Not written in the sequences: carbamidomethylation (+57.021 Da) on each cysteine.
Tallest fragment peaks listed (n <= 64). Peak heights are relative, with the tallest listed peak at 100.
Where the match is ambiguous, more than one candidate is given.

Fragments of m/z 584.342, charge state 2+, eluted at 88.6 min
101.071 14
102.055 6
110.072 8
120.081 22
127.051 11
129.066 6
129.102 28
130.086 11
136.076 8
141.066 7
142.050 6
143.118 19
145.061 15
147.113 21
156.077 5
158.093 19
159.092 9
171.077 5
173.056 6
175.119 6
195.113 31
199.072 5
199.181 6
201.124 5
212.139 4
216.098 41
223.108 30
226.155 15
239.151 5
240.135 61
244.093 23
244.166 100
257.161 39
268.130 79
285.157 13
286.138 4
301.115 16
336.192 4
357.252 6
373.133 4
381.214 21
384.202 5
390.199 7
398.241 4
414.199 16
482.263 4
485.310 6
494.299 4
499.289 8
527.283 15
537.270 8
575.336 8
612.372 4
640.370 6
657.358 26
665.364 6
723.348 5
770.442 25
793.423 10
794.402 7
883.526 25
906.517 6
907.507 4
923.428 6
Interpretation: unknown
Measured neutral mass: 1166.669 Da

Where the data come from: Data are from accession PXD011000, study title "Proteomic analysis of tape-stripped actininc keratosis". Source organism: Homo sapiens. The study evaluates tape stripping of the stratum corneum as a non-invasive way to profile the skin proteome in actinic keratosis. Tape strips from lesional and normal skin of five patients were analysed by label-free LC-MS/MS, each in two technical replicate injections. Experimental condition: material: skin stratum corneum (tape strip); clinical group: actinic keratosis lesion. The enzyme used for digestion was trypsin. Instrument = Q Exactive; fragmentation = HCD.